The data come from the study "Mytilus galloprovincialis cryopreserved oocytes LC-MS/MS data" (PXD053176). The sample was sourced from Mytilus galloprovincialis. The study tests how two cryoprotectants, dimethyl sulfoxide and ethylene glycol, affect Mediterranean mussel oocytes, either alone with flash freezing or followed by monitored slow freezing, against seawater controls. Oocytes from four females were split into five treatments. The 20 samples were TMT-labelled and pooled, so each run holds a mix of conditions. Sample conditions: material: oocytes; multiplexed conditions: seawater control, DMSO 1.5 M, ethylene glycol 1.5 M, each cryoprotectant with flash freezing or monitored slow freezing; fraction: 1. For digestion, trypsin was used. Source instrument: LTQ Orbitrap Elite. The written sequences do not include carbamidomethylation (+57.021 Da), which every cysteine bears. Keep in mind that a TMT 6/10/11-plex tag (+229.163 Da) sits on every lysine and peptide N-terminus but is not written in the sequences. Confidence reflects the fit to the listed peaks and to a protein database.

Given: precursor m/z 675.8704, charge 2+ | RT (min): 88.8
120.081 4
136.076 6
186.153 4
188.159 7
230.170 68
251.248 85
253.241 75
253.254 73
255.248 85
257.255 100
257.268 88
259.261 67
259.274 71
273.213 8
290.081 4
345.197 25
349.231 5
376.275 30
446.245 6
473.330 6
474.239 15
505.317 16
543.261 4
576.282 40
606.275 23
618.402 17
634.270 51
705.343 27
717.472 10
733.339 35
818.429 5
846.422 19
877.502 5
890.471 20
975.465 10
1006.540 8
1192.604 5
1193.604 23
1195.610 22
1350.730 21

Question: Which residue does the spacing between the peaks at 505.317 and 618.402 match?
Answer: The gap comes to 113.085. The residue that fits is leucine or isoleucine (L/I), residue mass 113.084.

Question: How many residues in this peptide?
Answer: Residue count: 7.

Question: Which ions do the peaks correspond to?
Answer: 376.28 y1, 505.32 y2, 618.40 y3, 717.47 y4, 877.50 y5, 1006.54 y6, 345.20 b1, 474.24 b2, 634.27 b3, 733.34 b4, 846.42 b5, 975.47 b6, 446.25 a2, 606.28 a3, 705.34 a4, 818.43 a5, 1350.73 p, 230.17 cleaved tag

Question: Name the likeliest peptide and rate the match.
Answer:
1) DECVIEK (almost certain, 99%)